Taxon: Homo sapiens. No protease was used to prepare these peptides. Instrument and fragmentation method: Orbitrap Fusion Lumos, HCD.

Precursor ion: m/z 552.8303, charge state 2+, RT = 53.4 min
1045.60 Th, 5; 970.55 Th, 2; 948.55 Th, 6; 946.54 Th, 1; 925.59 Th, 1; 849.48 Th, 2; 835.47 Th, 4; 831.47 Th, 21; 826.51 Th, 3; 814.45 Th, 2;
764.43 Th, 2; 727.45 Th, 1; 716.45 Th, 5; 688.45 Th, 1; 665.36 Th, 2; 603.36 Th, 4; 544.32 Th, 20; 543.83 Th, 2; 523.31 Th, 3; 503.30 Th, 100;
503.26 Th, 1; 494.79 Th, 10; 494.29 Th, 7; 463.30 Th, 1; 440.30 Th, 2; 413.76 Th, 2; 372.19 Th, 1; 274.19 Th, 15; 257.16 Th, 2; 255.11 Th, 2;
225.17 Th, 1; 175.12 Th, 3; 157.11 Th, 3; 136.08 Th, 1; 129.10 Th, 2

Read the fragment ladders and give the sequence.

The uncharged mass of the precursor at m/z 552.8303 (2+) is 1103.646 Da.

For the y series, read from the C-terminus and start from water plus a proton (19.018):
y2 274.19: +255.17 = a gap that may be R + V (this step gives no order)
y? 665.36: +391.17 = a gap of unknown composition
y? 764.43: +99.07 = V
y? 835.47: +71.04 = A
y? 948.55: +113.08 = L/I
Last y ion to MH+: 156.10 = R

The b series goes from the N-terminus, and its starting value is a proton (1.007):
b? 440.30: +439.29 = a gap of unknown composition
b? 603.36: +163.06 = Y
b? 716.45: +113.09 = L/I
b? 831.47: +115.02 = D
Subtracting water and the last b ion from MH+: 255.17 = a gap that may be R + V (this step gives no order)

Together the steps give RLAVYLD{255.17}, with each open stretch written as its mass. L stands for leucine or isoleucine, which have the same mass.

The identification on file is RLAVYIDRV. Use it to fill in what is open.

RV accounts for the 255.17 gap (calc. 255.170).
The whole peptide comes to 1103.645 Da, against 1103.646 measured.

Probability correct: 99%
Explained peaks:
831.47  b7
544.32  precursor-NH3^2
274.19  y2
494.29  b8^2
948.55  y8
716.45  b6
835.47  y7
603.36  b5
440.30  b4
665.36  y5
257.16  y2-NH3
970.55  b8-NH3
814.45  b7-NH3
764.43  y6
543.83  precursor-H2O^2
688.45  a6
136.08  imm Y
372.19  y3-NH3